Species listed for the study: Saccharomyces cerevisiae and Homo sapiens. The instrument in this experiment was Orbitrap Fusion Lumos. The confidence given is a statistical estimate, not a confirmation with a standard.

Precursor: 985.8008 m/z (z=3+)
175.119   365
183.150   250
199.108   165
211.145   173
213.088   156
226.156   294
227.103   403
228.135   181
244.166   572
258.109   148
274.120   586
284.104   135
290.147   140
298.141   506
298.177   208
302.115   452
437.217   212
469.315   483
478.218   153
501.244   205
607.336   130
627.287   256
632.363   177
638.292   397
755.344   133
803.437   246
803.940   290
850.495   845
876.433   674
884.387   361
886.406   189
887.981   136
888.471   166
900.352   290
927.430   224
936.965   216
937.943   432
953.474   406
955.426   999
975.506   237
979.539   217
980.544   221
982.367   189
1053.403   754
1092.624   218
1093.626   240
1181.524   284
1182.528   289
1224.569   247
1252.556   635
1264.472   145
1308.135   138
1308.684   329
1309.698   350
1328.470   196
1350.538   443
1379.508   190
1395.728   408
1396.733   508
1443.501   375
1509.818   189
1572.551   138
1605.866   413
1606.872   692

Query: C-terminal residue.
Lysine [K].

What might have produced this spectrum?
TRQDGS[Phospho]QEAPEAPLSSELEPFHPKPK
Estimated confidence: very likely

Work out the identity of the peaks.
y2-H2O	226.156
y2	244.166
int. EAP	298.141
int. PLS	298.177
y4	469.315
b9-H3PO4^2+	478.218
b4	501.244
int. PFHPK	607.336
b6-H3PO4	627.287
b7-H3PO4	755.344
y14^2+	803.437
y14^2+ M+1	803.940
y7	850.495
b8-H3PO4	884.387
b9-H3PO4	955.426
y8	979.539
y8 M+1	980.544
b8	982.367
b9	1053.403
y9	1092.624
y9 M+1	1093.626
b11-H3PO4	1181.524
b11-H3PO4 M+1	1182.528
b12-H3PO4	1252.556
b12	1350.538
y12	1395.728
y12 M+1	1396.733
y14	1605.866
y14 M+1	1606.872